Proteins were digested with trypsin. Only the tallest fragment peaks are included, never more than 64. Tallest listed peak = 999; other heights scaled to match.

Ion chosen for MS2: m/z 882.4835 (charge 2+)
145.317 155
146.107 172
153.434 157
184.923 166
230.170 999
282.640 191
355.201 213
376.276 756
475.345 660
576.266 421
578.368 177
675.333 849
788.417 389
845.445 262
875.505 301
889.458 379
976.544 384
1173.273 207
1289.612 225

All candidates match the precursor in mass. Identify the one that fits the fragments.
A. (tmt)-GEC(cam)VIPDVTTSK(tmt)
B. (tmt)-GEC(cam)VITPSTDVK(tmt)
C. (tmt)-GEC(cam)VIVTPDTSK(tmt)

Candidate B.

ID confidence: very high, 99%
Ions assigned: cleaved tag 230.170, y1 376.276, y2 475.345, b3 576.266, b4 675.333, b5 788.417, y6 875.505, b6 889.458, y7 976.544, b10 1289.612